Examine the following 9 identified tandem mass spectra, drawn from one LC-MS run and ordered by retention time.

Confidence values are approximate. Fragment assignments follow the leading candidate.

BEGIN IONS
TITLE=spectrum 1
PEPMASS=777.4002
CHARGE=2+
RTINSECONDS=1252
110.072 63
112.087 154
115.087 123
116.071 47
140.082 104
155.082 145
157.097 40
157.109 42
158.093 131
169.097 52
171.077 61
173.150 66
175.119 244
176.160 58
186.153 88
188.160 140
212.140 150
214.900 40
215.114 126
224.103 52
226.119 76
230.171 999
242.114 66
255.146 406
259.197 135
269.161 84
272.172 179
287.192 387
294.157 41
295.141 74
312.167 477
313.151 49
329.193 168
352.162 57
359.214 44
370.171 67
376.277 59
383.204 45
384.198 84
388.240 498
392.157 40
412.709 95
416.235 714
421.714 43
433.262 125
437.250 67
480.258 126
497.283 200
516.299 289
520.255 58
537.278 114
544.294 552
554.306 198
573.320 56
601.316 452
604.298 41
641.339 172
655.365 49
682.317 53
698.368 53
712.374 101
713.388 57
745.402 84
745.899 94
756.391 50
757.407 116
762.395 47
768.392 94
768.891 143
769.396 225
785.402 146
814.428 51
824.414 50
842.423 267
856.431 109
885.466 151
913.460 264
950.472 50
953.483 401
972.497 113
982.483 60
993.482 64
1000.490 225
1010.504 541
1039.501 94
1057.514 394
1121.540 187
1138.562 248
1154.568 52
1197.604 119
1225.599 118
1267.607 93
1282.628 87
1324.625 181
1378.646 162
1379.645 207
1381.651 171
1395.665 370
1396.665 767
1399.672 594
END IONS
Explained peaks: 175.12 = y1+ | 272.17 = y2+ | 329.19 = y3+ | 497.28 = y5+ | 554.31 = y6+ | 641.34 = y7+ | 712.37 = y8+ | 769.40 = y9+ | 856.43 = y10+ | 953.48 = y11+ | 1010.50 = y12+ | 1138.56 = y13+ | 1267.61 = y14+ | 287.19 = b1+ | 416.24 = b2+ | 544.29 = b3+ | 601.32 = b4+ | 698.37 = b5+ | 785.40 = b6+ | 842.42 = b7+ | 913.46 = b8+ | 1000.49 = b9+ | 1057.51 = b10+ | 1154.57 = b11+ | 1225.60 = b12+ | 1282.63 = b13+ | 157.11 = y1-H2O+ | 158.09 = y1-NH3+ | 255.15 = y2-NH3+ | 312.17 = y3-NH3+ | 383.20 = y4-NH3+ | 480.26 = y5-NH3+ | 537.28 = y6-NH3+ | 993.48 = y12-NH3+ | 1121.54 = y13-NH3+ | 824.41 = b7-H2O+ | 982.48 = b9-H2O+ | 1039.50 = b10-H2O+ | 259.20 = a1+ | 388.24 = a2+ | 516.30 = a3+ | 573.32 = a4+ | 757.41 = a6+ | 814.43 = a7+ | 885.47 = a8+ | 972.50 = a9+ | 1197.60 = a12+ | 768.39 = parent-H2O++ | 768.89 = parent-NH3++ | 155.08 = internal GP | 169.10 = internal PA | 224.10 = internal GPS-H2O | 226.12 = internal GPA | 242.11 = internal GPS | 313.15 = internal PSGA | 370.17 = internal QGPS | 112.09 = immonium R-NH3 | 230.17 = tag ion
Peptide candidates:
1. [TMT6plex]-GEQGPSGASGPAGPR (99%)
Modifications: a TMT 6/10/11-plex tag on the N-terminus | Monoisotopic mass: 1552.7797 Da | Precursor error: +4.0 ppm | Matched intensity: 70% | Cleavages seen: 14 of 14 | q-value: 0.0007 | From protein: Collagen alpha-1(I) chain (Col1a1, P11087) | Protein's organism: Mus musculus | Order not fixed by the main ion series: none

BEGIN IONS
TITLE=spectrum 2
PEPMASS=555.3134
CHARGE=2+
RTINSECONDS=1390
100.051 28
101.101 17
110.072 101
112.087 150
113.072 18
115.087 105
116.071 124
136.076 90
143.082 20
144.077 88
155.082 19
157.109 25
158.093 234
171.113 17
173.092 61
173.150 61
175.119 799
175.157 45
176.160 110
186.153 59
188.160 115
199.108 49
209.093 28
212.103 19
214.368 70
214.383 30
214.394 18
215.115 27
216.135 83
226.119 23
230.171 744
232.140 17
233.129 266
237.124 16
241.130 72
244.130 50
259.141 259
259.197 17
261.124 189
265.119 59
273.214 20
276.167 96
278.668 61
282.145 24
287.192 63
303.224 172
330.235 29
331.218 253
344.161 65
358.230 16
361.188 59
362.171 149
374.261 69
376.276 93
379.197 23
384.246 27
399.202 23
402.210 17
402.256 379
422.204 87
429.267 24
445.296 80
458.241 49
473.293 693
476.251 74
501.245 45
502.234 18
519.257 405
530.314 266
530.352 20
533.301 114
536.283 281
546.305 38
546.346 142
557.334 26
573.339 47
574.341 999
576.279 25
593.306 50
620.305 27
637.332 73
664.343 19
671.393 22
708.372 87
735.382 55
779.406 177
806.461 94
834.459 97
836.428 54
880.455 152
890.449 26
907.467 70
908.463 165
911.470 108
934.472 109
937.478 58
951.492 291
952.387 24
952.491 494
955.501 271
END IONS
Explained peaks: 175.12 = y1+ | 276.17 = y2+ | 536.28 = y4+ | 637.33 = y5+ | 708.37 = y6+ | 779.41 = y7+ | 331.22 = b1+ | 402.26 = b2+ | 473.29 = b3+ | 574.34 = b4+ | 671.39 = b5+ | 834.46 = b6+ | 157.11 = y1-H2O+ | 158.09 = y1-NH3+ | 259.14 = y2-NH3+ | 422.20 = y3-NH3+ | 519.26 = y4-NH3+ | 620.31 = y5-NH3+ | 384.25 = b2-H2O+ | 303.22 = a1+ | 374.26 = a2+ | 445.30 = a3+ | 546.35 = a4+ | 806.46 = a6+ | 546.31 = parent-H2O++ | 115.09 = internal AA-CO | 143.08 = internal AA | 155.08 = internal AT-H2O | 171.11 = internal TP-CO | 173.09 = internal AT | 199.11 = internal TP | 226.12 = internal AAT-H2O | 233.13 = internal PY-CO | 237.12 = internal YT-CO | 244.13 = internal AAT | 261.12 = internal PY | 265.12 = internal YT | 344.16 = internal TPY-H2O | 362.17 = internal TPY | 112.09 = immonium R-NH3 | 136.08 = immonium Y | 230.17 = tag ion
Peptide candidates:
1. [TMT6plex]-TAATPYTR (99%)
Modifications: a TMT 6/10/11-plex tag on the N-terminus | Monoisotopic mass: 1108.6080 Da | Precursor error: +3.9 ppm | Matched intensity: 65% | Cleavages seen: 7 of 7 | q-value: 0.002 | From protein: D-beta-hydroxybutyrate dehydrogenase, mitochondrial (Bdh1, Q80XN0) | Protein's organism: Mus musculus | Order not fixed by the main ion series: none

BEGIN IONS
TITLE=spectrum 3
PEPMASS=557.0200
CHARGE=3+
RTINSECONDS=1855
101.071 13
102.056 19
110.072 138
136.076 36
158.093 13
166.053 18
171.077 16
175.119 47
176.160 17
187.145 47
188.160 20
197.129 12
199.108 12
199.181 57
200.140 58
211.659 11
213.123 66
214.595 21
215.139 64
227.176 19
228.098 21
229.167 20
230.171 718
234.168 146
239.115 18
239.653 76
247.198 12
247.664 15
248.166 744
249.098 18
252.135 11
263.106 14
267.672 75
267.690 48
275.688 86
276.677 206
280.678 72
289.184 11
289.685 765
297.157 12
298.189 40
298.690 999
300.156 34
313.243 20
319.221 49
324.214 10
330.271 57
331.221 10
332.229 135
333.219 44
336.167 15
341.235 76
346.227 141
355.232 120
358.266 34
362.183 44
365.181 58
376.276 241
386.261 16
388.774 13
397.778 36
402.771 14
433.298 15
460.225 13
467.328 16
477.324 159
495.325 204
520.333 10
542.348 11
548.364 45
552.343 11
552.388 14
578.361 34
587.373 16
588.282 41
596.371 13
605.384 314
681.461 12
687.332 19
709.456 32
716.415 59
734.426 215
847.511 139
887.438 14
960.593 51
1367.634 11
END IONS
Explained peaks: 376.28 = y1+ | 477.32 = y2+ | 548.36 = y3+ | 605.38 = y4+ | 734.43 = y5+ | 847.51 = y6+ | 960.59 = y7+ | 358.27 = b1+ | 495.33 = b2+ | 248.17 = b2++ | 596.37 = b3+ | 298.69 = b3++ | 709.46 = b4+ | 355.23 = b4++ | 587.37 = y4-H2O+ | 716.42 = y5-H2O+ | 239.65 = b2-NH3++ | 578.36 = b3-H2O+ | 289.69 = b3-H2O++ | 346.23 = b4-H2O++ | 402.77 = b5-H2O++ | 552.34 = b8-H2O++ | 330.27 = a1+ | 467.33 = a2+ | 681.46 = a4+ | 187.15 = internal TL-CO | 197.13 = internal TL-H2O | 199.18 = internal LI-CO | 215.14 = internal TL | 227.18 = internal LI | 239.12 = internal HT | 300.16 = internal IEG | 102.06 = immonium E | 110.07 = immonium H | 230.17 = tag ion
Peptide candidates:
1. [TMT6plex]-KHTLIIEGATK[TMT6plex] (95%)
Modifications: a TMT 6/10/11-plex tag on the N-terminus and a TMT 6/10/11-plex tag on K11 | Monoisotopic mass: 1668.0340 Da | Precursor error: +2.5 ppm | Matched intensity: 76% | Cleavages seen: 10 of 10 | From protein: Myosin-binding protein C, slow-type (Mybpc1, A0A571BEN1) | Protein's organism: Mus musculus | Order not fixed by the main ion series: none

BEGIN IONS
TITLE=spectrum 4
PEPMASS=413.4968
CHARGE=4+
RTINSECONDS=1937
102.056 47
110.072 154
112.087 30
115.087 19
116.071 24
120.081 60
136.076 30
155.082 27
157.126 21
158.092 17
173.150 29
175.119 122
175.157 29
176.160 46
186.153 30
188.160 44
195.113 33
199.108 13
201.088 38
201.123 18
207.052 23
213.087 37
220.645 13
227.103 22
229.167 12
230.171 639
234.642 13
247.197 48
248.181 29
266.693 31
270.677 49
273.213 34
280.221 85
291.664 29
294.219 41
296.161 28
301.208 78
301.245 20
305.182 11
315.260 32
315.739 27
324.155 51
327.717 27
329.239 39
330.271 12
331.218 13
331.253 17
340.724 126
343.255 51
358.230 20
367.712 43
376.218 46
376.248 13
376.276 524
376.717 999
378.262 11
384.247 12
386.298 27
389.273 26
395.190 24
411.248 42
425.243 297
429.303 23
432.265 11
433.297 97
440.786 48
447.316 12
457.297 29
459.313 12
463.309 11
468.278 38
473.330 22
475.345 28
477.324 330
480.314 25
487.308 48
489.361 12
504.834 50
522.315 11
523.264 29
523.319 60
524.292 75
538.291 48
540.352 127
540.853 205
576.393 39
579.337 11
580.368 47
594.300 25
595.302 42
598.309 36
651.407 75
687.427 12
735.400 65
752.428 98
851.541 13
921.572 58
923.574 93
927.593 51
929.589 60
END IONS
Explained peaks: 376.28 = y1+ | 477.32 = y2+ | 576.39 = y3+ | 384.25 = b2+ | 270.68 = b3++ | 752.43 = b5+ | 376.72 = b5++ | 425.24 = b6++ | 538.29 = b8++ | 459.31 = y2-H2O+ | 687.43 = y4-H2O+ | 523.32 = b3-NH3+ | 735.40 = b5-NH3+ | 367.71 = b5-H2O++ | 195.11 = internal PP | 199.11 = internal PE-CO | 201.12 = internal VT | 213.09 = internal PD | 227.10 = internal PE | 324.16 = internal PPE | 102.06 = immonium E | 112.09 = immonium R-NH3 | 230.17 = tag ion
Peptide candidates:
1. [TMT6plex]-PGRPDPPEVTK[TMT6plex] (99%)
Modifications: a TMT 6/10/11-plex tag on the N-terminus and a TMT 6/10/11-plex tag on K11 | Monoisotopic mass: 1649.9507 Da | Precursor error: +4.5 ppm | Matched intensity: 52% | Cleavages seen: 7 of 10 | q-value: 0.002 | From protein: Titin (Ttn, A2ASS6) | Protein's organism: Mus musculus | Order not fixed by the main ion series: P1-G2, P4-D5, P7-E8

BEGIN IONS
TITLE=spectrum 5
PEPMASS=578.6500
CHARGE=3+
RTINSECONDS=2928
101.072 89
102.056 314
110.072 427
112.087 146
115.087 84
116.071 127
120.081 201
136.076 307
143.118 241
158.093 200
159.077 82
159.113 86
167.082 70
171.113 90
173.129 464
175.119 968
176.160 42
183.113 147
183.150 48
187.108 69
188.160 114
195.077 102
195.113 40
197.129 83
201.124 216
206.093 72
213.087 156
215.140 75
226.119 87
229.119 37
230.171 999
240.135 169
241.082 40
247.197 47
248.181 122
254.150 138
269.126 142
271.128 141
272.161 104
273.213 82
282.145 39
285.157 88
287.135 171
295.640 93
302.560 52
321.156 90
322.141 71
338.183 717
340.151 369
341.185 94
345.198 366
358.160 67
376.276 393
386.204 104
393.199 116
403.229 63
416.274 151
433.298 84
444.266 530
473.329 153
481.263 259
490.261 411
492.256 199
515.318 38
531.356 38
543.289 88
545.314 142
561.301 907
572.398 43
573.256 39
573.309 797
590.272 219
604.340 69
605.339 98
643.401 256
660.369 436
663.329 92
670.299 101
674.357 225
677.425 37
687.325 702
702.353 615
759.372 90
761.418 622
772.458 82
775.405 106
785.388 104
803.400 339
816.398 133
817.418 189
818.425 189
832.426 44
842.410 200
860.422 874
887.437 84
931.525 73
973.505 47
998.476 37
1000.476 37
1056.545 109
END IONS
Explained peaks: 175.12 = y1+ | 403.23 = y3+ | 490.26 = y4+ | 561.30 = y5+ | 660.37 = y6+ | 761.42 = y7+ | 931.53 = y9+ | 345.20 = b1+ | 444.27 = b2+ | 573.31 = b3+ | 702.35 = b4+ | 803.40 = b5+ | 860.42 = b6+ | 973.51 = b7+ | 158.09 = y1-NH3+ | 287.14 = y2-NH3+ | 386.20 = y3-NH3+ | 543.29 = y5-H2O+ | 785.39 = b5-H2O+ | 842.41 = b6-H2O+ | 1056.55 = b8-H2O+ | 416.27 = a2+ | 545.31 = a3+ | 674.36 = a4+ | 775.41 = a5+ | 832.43 = a6+ | 143.12 = internal GI-CO | 159.08 = internal TG | 159.11 = internal SV-CO | 171.11 = internal GI | 173.13 = internal TV-CO | 183.11 = internal TV-H2O | 187.11 = internal SV | 197.13 = internal IT-H2O | 201.12 = internal TV | 215.14 = internal IT | 229.12 = internal VE | 254.15 = internal TGI-H2O | 272.16 = internal TGI | 340.15 = internal VEE-H2O | 358.16 = internal VEE | 102.06 = immonium E | 112.09 = immonium R-NH3 | 230.17 = tag ion
Peptide candidates:
1. [TMT6plex]-DVEETGITVASVER (90%)
Modifications: a TMT 6/10/11-plex tag on the N-terminus | Monoisotopic mass: 1732.9046 Da | Precursor error: +13.6 ppm | Matched intensity: 62% | Cleavages seen: 12 of 13 | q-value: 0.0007 | From protein: Zinc finger CCCH domain-containing protein 15 (Zc3h15, Q3TIV5) | Protein's organism: Mus musculus | Order not fixed by the main ion series: V12-E13

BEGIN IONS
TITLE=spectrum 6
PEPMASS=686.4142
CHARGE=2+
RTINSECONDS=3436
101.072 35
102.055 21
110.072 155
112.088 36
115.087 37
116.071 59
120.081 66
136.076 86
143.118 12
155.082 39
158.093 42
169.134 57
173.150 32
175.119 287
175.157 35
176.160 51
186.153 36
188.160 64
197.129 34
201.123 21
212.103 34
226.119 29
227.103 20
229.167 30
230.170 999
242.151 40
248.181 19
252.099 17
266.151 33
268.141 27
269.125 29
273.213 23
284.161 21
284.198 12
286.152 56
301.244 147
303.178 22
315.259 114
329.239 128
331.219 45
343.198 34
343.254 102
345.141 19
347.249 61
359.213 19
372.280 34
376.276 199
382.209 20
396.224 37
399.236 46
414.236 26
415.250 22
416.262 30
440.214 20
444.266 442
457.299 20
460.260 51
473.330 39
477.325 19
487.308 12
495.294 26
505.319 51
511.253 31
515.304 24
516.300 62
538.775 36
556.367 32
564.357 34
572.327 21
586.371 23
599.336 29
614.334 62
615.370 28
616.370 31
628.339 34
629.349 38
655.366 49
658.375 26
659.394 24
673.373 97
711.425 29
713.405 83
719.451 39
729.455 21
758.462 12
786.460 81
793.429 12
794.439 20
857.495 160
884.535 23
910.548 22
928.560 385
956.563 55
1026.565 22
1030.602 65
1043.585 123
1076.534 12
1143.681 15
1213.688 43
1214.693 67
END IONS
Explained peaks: 175.12 = y1+ | 303.18 = y2+ | 416.26 = y3+ | 586.37 = y5+ | 928.56 = y9+ | 1043.59 = y10+ | 329.24 = b1+ | 444.27 = b2+ | 515.30 = b3+ | 572.33 = b4+ | 673.37 = b5+ | 786.46 = b6+ | 857.50 = b7+ | 956.56 = b8+ | 158.09 = y1-NH3+ | 286.15 = y2-NH3+ | 399.24 = y3-NH3+ | 910.55 = y9-H2O+ | 1026.57 = y10-NH3+ | 655.37 = b5-H2O+ | 301.24 = a1+ | 487.31 = a3+ | 758.46 = a6+ | 284.20 = internal LAV | 343.20 = internal AGTL | 345.14 = internal N[Deamidated]AGT | 101.07 = immonium Q | 112.09 = immonium R-NH3 | 230.17 = tag ion
Peptide candidates:
1. [TMT6plex]-VN[Deamidated]AGTLAVLQR (99%)
Modifications: a TMT 6/10/11-plex tag on the N-terminus and deamidation on N2 | Monoisotopic mass: 1370.8085 Da | Precursor error: +3.9 ppm | Matched intensity: 54% | Cleavages seen: 10 of 10 | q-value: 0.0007 | From protein: von Willebrand factor A domain-containing protein 8 (Vwa8, Q8CC88) | Protein's organism: Mus musculus | Order not fixed by the main ion series: none

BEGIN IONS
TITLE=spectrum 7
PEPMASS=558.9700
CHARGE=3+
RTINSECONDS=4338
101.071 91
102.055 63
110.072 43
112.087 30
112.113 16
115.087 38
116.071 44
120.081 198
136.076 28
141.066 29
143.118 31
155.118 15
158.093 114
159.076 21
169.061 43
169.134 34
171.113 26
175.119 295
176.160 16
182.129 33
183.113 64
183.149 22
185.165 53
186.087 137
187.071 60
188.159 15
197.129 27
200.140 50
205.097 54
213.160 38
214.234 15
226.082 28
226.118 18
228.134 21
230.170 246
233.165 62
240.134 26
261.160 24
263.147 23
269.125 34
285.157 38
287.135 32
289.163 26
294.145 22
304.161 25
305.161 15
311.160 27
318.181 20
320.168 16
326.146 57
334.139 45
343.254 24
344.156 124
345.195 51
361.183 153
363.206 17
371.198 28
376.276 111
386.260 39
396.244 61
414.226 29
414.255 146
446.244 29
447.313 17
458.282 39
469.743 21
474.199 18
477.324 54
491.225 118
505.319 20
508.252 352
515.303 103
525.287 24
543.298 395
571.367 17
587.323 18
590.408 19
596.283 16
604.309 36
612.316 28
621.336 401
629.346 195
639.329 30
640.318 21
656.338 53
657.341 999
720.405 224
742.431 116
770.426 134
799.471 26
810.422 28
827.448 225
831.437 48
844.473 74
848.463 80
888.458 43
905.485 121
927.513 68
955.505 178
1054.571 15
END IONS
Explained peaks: 175.12 = y1+ | 304.16 = y2+ | 361.18 = y3+ | 508.25 = y4+ | 621.34 = y5+ | 720.41 = y6+ | 848.46 = y7+ | 905.49 = y8+ | 414.26 = b2+ | 543.30 = b3+ | 657.34 = b4+ | 770.43 = b5+ | 827.45 = b6+ | 955.51 = b7+ | 1054.57 = b8+ | 158.09 = y1-NH3+ | 287.14 = y2-NH3+ | 344.16 = y3-NH3+ | 491.23 = y4-NH3+ | 604.31 = y5-NH3+ | 831.44 = y7-NH3+ | 888.46 = y8-NH3+ | 396.24 = b2-H2O+ | 525.29 = b3-H2O+ | 639.33 = b4-H2O+ | 640.32 = b4-NH3+ | 810.42 = b6-NH3+ | 386.26 = a2+ | 515.30 = a3+ | 629.35 = a4+ | 742.43 = a5+ | 927.51 = a7+ | 143.12 = internal LG-CO | 159.08 = internal GE-CO | 169.06 = internal GE-H2O | 171.11 = internal LG | 185.17 = internal VL-CO | 186.09 = internal GQ | 187.07 = internal GE | 200.14 = internal NL-CO | 205.10 = internal FG | 213.16 = internal VL | 228.13 = internal NL | 233.17 = internal LF-CO | 261.16 = internal LF | 285.16 = internal NLG | 318.18 = internal LFG | 334.14 = internal FGE | 101.07 = immonium Q | 102.06 = immonium E | 112.09 = immonium R-NH3 | 120.08 = immonium F | 230.17 = tag ion
Peptide candidates:
1. [TMT6plex]-PSENLGQVLFGER (90%)
Modifications: a TMT 6/10/11-plex tag on the N-terminus | Monoisotopic mass: 1673.8940 Da | Precursor error: -3.5 ppm | Matched intensity: 81% | Cleavages seen: 11 of 12 | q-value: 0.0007 | From protein: Transmembrane 9 superfamily member 2 (Tm9sf2, P58021) | Protein's organism: Mus musculus | Order not fixed by the main ion series: P1-S2

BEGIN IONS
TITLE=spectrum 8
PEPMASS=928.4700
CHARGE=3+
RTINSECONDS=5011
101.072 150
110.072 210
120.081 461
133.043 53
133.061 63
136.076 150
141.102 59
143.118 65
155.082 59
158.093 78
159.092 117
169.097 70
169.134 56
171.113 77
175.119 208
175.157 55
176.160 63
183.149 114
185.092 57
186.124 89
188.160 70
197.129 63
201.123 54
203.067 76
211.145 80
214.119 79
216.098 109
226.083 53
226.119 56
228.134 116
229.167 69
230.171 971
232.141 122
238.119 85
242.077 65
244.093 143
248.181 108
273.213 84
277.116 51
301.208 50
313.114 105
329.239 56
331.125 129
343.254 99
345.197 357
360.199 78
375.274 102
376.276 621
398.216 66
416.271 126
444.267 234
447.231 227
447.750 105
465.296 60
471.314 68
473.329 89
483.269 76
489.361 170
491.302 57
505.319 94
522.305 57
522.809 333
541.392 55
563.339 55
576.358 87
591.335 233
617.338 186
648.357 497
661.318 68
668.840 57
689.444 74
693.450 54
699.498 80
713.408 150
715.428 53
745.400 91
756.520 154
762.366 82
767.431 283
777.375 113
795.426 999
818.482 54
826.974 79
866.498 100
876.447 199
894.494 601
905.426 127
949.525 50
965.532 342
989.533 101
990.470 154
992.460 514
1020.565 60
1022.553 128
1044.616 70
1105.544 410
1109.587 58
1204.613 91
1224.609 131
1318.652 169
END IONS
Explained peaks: 175.12 = y1+ | 232.14 = y2+ | 360.20 = y3+ | 447.23 = y4+ | 617.34 = y6+ | 745.40 = y7+ | 905.43 = y8+ | 992.46 = y9+ | 1105.54 = y10+ | 1204.61 = y11+ | 1318.65 = y12+ | 345.20 = b1+ | 444.27 = b2+ | 591.34 = b3+ | 648.36 = b4+ | 795.43 = b5+ | 894.49 = b6+ | 965.53 = b7+ | 1022.55 = b8+ | 1109.59 = b9+ | 1224.61 = b10+ | 158.09 = y1-NH3+ | 416.27 = a2+ | 563.34 = a3+ | 767.43 = a5+ | 866.50 = a6+ | 143.12 = internal VA-CO | 171.11 = internal VA | 186.12 = internal NV-CO | 201.12 = internal IS | 203.07 = internal SD | 214.12 = internal NV | 216.10 = internal SQ | 228.13 = internal LN | 244.09 = internal DQ | 313.11 = internal SDQ-H2O | 331.13 = internal SDQ | 101.07 = immonium Q | 120.08 = immonium F | 133.04 = immonium C(cam) | 230.17 = tag ion
Peptide candidates:
1. [TMT6plex]-DVFGFVAGSDQLNVISC[Carbamidomethyl]QGLSQGR (99%)
Modifications: a TMT 6/10/11-plex tag on the N-terminus and carbamidomethylation on C17 | Monoisotopic mass: 2782.3911 Da | Precursor error: -1.1 ppm | Matched intensity: 61% | Cleavages seen: 21 of 23 | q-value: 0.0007 | From protein: Collagen alpha-1(VI) chain (Col6a1, Q04857) | Protein's organism: Mus musculus | Order not fixed by the main ion series: Q11-L12, G19-L20

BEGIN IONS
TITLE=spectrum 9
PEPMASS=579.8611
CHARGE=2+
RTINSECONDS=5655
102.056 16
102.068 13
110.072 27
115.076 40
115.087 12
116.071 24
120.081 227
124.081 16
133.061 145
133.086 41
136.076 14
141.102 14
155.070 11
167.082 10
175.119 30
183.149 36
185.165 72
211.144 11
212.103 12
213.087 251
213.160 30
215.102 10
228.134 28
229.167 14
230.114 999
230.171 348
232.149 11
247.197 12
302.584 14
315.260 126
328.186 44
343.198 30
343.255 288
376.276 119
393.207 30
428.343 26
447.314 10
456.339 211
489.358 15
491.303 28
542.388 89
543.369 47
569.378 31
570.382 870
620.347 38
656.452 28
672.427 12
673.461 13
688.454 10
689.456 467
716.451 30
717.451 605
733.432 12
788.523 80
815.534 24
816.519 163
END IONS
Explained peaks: 133.06 = y1+ | 230.11 = y2+ | 343.20 = y3+ | 343.26 = b1+ | 456.34 = b2+ | 570.38 = b3+ | 717.45 = b4+ | 816.52 = b5+ | 212.10 = y2-H2O+ | 213.09 = y2-NH3+ | 315.26 = a1+ | 428.34 = a2+ | 542.39 = a3+ | 689.46 = a4+ | 788.52 = a5+ | 183.15 = internal LP-CO | 185.17 = internal VL-CO | 211.14 = internal LP | 213.16 = internal VL | 228.13 = internal LN | 120.08 = immonium F | 230.17 = tag ion
Peptide candidates:
1. [TMT6plex]-LLNFVLPN (99%)
Modifications: a TMT 6/10/11-plex tag on the N-terminus | Monoisotopic mass: 1157.7011 Da | Precursor error: +5.6 ppm | Matched intensity: 86% | Cleavages seen: 7 of 7 | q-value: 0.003 | From protein: Monoglyceride lipase (Mgll, O35678) | Protein's organism: Mus musculus | Order not fixed by the main ion series: none

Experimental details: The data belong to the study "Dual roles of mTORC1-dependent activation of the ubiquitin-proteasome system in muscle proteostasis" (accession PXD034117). Organism(s): Mus musculus. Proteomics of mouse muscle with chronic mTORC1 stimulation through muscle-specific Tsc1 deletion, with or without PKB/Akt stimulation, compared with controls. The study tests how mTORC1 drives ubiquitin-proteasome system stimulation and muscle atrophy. Experimental condition: material: skeletal muscle. Digestion of the proteins employed trypsin. Measurements were performed with Q Exactive HF as the instrument.